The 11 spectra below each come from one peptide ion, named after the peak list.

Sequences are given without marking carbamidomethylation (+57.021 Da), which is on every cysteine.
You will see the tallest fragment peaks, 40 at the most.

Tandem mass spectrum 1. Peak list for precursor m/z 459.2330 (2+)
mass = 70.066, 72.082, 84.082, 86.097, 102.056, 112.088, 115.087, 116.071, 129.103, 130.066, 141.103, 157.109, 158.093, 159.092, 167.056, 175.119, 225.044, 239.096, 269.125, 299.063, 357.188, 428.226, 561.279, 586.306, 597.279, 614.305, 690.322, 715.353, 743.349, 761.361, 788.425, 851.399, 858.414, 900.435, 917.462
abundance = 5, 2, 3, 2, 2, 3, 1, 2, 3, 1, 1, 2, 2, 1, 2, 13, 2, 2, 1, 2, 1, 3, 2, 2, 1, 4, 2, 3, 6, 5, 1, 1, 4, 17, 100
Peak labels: 175.119 [y1 +R], 561.279 [y4 +AWE], 690.322 [y5 +E], 761.361 [y6 +A], 357.188 [b3 +RAE], 428.226 [b4 +A], 614.305 [b5 +W], 743.349 [b6 +E], 157.109 [y1-H2O], 158.093 [y1-NH3], 597.279 [b5-NH3], 586.306 [a5], 715.353 [a6], 917.462 [prec], 102.056 [imm. E], 112.088 [imm. R-NH3], 159.092 [imm. W]
Best match: RAEAWER, probability 99%
Precursor neutral mass: 916.451 Da

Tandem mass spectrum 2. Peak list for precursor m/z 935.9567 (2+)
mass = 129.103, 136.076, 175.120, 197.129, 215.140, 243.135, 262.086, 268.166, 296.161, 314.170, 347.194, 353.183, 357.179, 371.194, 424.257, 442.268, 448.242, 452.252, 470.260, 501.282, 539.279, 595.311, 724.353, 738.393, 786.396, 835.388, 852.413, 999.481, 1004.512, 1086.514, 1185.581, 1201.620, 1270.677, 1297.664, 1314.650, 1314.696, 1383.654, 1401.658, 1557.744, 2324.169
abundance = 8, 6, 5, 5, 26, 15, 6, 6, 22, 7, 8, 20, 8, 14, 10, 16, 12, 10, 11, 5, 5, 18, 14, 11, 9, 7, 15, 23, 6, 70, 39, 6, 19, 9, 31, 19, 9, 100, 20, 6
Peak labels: 347.194 [y3 +AEK], 448.242 [y4 +T], 595.311 [y5 +F], 724.353 [y6 +E], 852.413 [y7 +Q], 999.481 [y8 +F], 1086.514 [y9 +S], 1185.581 [y10 +V], 1401.658 [y12 +SE], 1557.744 [y14 +GV], 243.135 [b2 +EL], 314.170 [b3 +A], 371.194 [b4 +G], 470.260 [b5 +V], 129.103 [y1-H2O], 835.388 [y7-NH3], 1383.654 [y12-H2O], 296.161 [b3-H2O], 353.183 [b4-H2O], 452.252 [b5-H2O], 539.279 [b6-H2O], 215.140 [a2], 442.268 [a5]
Best match: ELAGVSEVSFQEFTAEK, probability 99%
Precursor neutral mass: 1869.899 Da

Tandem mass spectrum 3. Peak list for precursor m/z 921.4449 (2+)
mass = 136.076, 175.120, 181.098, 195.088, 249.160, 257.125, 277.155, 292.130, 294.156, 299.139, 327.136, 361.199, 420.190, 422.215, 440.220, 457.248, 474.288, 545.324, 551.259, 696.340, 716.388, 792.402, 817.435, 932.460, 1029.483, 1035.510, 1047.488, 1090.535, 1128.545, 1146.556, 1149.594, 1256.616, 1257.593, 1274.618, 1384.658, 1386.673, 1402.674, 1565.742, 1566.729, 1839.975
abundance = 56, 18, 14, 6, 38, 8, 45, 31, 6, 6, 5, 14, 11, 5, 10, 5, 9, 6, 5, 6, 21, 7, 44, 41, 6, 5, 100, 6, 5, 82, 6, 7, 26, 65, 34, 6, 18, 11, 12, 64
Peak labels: 175.120 [y1 +R], 361.199 [y2 +W], 474.288 [y3 +L], 545.324 [y4 +A], 716.388 [y6 +GN], 817.435 [y7 +T], 932.460 [y8 +D], 1047.488 [y9 +D], 1146.556 [y10 +V], 1274.618 [y11 +Q], 1402.674 [y12 +Q], 1565.742 [y13 +Y], 277.155 [b2 +LY], 440.220 [b3 +Y], 696.340 [b5 +QQ], 1029.483 [y9-H2O], 1128.545 [y10-H2O], 1256.616 [y11-H2O], 1257.593 [y11-NH3], 1384.658 [y12-H2O], 249.160 [a2], 257.125 [internal-QQ], 292.130 [internal-YQ], 299.139 [internal-YY-CO], 327.136 [internal-YY], 420.190 [internal-YQQ], 136.076 [imm. Y], 1566.729 [y13 13C]
Best match: LYYQQVDDTGNALWR, probability 99%
Precursor neutral mass: 1840.875 Da

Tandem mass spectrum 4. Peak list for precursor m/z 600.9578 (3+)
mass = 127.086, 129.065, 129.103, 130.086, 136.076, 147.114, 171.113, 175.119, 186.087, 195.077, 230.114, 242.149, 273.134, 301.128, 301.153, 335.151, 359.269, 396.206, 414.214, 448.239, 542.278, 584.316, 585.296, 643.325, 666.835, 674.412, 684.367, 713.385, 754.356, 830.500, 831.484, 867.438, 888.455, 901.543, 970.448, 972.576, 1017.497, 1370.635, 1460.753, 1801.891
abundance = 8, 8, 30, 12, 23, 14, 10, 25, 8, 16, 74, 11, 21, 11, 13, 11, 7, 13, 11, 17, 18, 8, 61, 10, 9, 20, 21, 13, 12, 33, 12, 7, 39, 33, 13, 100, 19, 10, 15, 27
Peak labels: 175.119 [y1 +R], 335.151 [y2 +C], 448.239 [y3 +I], 585.296 [y4 +H], 684.367 [y5 +V], 888.455 [y7 +GF], 1017.497 [y8 +E], 301.128 [b2 +HY], 414.214 [b3 +L], 542.278 [b4 +Q], 970.448 [b8], 1370.635 [y11-NH3], 396.206 [b3-H2O], 273.134 [a2], 136.076 [imm. Y]
Best match: HYLQNQEGFVHICR, probability 99%
Precursor neutral mass: 1799.852 Da

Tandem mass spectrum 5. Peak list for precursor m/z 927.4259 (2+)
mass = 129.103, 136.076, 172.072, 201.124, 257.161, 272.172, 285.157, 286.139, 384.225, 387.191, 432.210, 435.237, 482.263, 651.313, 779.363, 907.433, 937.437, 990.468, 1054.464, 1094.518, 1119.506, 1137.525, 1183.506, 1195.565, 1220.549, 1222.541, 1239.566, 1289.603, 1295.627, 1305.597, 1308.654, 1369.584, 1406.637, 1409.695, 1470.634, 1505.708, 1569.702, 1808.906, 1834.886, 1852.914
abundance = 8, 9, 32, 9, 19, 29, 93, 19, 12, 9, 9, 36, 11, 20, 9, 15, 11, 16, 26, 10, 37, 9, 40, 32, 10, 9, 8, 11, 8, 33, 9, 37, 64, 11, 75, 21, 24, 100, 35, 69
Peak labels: 272.172 [y2 +PR], 435.237 [y3 +Y], 651.313 [y5 +TD], 779.363 [y6 +Q], 907.433 [y7 +Q], 1054.464 [y8 +M[Oxidation]], 1183.506 [y9 +E], 1369.584 [y10 +W], 1470.634 [y11 +T], 1569.702 [y12 +V], 172.072 [b2 +NG], 285.157 [b3 +L], 384.225 [b4 +V], 990.468 [y8-CH4SO], 1119.506 [y9-CH4SO], 1305.597 [y10-CH4SO], 1406.637 [y11-CH4SO], 1505.708 [y12-CH4SO], 257.161 [a3], 201.124 [internal-VT], 136.076 [imm. Y]
Best match: NGLVTWEM[Oxidation]QQTDYPR, probability 99%
Precursor neutral mass: 1852.837 Da

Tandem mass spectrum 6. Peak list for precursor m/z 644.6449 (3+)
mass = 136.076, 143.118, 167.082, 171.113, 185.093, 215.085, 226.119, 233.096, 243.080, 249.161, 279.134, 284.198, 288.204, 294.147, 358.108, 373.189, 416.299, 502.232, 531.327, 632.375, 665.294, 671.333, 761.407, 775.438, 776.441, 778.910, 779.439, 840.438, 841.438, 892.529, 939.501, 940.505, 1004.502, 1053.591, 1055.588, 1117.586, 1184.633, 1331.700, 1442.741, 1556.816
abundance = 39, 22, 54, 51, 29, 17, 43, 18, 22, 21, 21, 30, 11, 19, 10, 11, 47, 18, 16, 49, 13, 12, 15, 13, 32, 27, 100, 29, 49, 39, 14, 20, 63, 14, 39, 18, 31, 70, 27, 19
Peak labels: 416.299 [y3 +LRK], 531.327 [y4 +D], 632.375 [y5 +T], 779.439 [y6 +F], 892.529 [y7 +L], 1055.588 [y8 +Y], 1184.633 [y9 +E], 1331.700 [y10 +F], 1556.816 [y12 +PQ], 778.910 [y12(2+)], 1442.741 [y11-NH3], 243.080 [b2-H2O], 358.108 [b3-H2O], 233.096 [a2], 226.119 [internal-PQ], 373.189 [internal-PQF], 502.232 [internal-PQFE], 665.294 [internal-PQFEY], 136.076 [imm. Y]
Best match: EMDPQFEYLFTDLRK, probability 99%
Precursor neutral mass: 1930.913 Da

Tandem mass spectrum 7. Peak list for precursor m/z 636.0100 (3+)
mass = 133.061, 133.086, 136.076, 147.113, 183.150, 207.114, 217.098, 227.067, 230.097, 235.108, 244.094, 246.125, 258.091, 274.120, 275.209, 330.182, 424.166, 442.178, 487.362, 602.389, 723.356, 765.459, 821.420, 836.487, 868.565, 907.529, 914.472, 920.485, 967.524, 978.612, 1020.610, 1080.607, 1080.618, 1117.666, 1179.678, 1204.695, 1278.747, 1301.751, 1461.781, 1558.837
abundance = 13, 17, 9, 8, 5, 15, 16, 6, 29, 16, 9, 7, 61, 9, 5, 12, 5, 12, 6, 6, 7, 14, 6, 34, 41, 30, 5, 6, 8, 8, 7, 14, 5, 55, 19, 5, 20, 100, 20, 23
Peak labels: 147.113 [y1 +K], 275.209 [y2 +K], 487.362 [y4 +VL], 602.389 [y5 +D], 765.459 [y6 +Y], 836.487 [y7 +A], 907.529 [y8 +A], 1020.610 [y9 +L], 1117.666 [y10 +P], 1204.695 [y11 +S], 1301.751 [y12 +P], 1461.781 [y13 +C], 1558.837 [y14 +P], 235.108 [b2 +FS], 217.098 [b2-H2O], 330.182 [b3-H2O], 207.114 [a2], 230.097 [internal-PC-CO], 258.091 [internal-PC], 442.178 [internal-PCPS], 136.076 [imm. Y]
Best match: FSLPCPSPLAAYDVLKK, probability 99%
Precursor neutral mass: 1905.008 Da

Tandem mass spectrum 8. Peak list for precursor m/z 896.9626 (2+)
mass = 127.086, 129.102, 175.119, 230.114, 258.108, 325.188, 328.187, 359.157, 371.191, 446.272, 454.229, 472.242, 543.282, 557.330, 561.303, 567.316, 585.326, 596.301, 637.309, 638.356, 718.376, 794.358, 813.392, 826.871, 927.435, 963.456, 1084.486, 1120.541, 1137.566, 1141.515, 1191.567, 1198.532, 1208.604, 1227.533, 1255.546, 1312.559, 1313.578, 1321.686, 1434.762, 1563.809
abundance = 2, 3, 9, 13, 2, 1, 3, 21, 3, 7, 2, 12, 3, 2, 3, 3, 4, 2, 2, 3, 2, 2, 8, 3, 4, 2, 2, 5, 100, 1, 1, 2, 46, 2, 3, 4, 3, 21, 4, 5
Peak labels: 175.119 [y1 +R], 446.272 [y4 +TAV], 561.303 [y5 +D], 813.392 [y7 +HD], 927.435 [y8 +N], 1137.566 [y10 +PL], 1208.604 [y11 +A], 1321.686 [y12 +L], 1434.762 [y13 +L], 1563.809 [y14 +E], 230.114 [b2 +TQ], 359.157 [b3 +E], 472.242 [b4 +L], 585.326 [b5 +L], 543.282 [y5-H2O], 1120.541 [y10-NH3], 1191.567 [y11-NH3], 454.229 [b4-H2O], 567.316 [b5-H2O], 638.356 [b6-H2O], 557.330 [a5], 258.108 [internal-QE], 325.188 [internal-PLN], 371.191 [internal-QEL]
Best match: TQELLAPLNHDDTAVR, probability 99%
Precursor neutral mass: 1791.911 Da

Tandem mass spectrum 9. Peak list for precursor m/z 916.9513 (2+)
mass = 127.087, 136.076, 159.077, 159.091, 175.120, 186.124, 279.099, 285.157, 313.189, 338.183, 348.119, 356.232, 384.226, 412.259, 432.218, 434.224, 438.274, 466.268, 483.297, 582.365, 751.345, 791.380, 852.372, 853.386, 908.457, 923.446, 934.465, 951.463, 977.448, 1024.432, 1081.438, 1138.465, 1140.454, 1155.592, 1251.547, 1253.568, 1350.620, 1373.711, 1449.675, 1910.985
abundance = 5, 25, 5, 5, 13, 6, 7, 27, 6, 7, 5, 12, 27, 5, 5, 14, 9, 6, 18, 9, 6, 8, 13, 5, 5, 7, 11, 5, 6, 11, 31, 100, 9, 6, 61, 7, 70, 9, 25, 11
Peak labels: 175.120 [y1 +R], 434.224 [y3 +CV], 852.372 [y7], 1024.432 [y9 +GD], 1081.438 [y10 +G], 1138.465 [y11 +G], 1251.547 [y12 +L], 1350.620 [y13 +V], 1449.675 [y14 +V], 285.157 [b3 +GLN], 384.226 [b4 +V], 483.297 [b5 +V], 582.365 [b6 +V], 466.268 [b5-NH3], 356.232 [a4], 908.457 [prec-NH3(2+)], 313.189 [internal-NVV], 412.259 [internal-NVVV], 853.386 [y7 13C]
Best match: GLNVVVLGGGDTAMDCVR, probability 99%
Precursor neutral mass: 1831.888 Da

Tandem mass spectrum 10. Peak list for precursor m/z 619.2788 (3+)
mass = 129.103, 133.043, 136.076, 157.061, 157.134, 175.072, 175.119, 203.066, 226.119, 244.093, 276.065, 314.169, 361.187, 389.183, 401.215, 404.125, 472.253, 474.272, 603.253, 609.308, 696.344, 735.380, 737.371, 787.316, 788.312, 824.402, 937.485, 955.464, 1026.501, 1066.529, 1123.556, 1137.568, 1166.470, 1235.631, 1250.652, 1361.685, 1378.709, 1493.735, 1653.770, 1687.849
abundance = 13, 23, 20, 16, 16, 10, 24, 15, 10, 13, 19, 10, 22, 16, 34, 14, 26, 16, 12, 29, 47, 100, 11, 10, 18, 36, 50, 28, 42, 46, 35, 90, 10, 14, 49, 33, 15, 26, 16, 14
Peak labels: 175.119 [y1 +R], 401.215 [y3 +PE], 472.253 [y4 +A], 609.308 [y5 +H], 696.344 [y6 +S], 824.402 [y7 +Q], 937.485 [y8 +L], 1066.529 [y9 +E], 1137.568 [y10 +A], 1250.652 [y11 +L], 1378.709 [y12 +Q], 1493.735 [y13 +D], 1653.770 [y14 +C], 203.066 [b2 +SD], 1361.685 [y12-NH3], 175.072 [a2], 244.093 [internal-DQ], 276.065 [internal-DC], 314.169 [internal-LAE], 404.125 [internal-CDQ], 133.043 [imm. C(cam)]
Best match: SDCDQLAELQSHAPER, probability 99%
Precursor neutral mass: 1854.815 Da

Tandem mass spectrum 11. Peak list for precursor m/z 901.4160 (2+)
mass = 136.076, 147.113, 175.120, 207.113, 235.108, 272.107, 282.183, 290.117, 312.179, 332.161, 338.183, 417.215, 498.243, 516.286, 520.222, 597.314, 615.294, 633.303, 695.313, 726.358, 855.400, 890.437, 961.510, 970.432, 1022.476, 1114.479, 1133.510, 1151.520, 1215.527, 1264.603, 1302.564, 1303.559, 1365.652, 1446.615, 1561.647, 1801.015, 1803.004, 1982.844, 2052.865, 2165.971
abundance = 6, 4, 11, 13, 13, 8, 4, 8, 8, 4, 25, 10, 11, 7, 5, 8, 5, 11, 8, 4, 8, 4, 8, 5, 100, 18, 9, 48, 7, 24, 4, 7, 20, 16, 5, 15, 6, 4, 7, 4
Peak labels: 175.120 [y1 +R], 338.183 [y2 +Y], 695.313 [y6], 1022.476 [y9 +PMV], 1151.520 [y10 +E], 1264.603 [y11 +I], 1365.652 [y12 +T], 290.117 [b3 +GMT], 1133.510 [y10-H2O], 272.107 [b3-H2O], 520.222 [b5-H2O], 633.303 [b6-H2O], 136.076 [imm. Y]
Best match: GMTFTIEPMVNAGDYR, probability 99%
Precursor neutral mass: 1800.817 Da

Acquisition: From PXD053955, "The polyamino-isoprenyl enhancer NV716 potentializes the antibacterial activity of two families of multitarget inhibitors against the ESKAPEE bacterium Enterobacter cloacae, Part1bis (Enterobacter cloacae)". The specimen is from Enterobacter cloacae. The proteins had been digested by trypsin. The instrument was Q Exactive Plus. These are deconvoluted peaks, so an ion of higher charge, the precursor included, can appear at its 1+ m/z.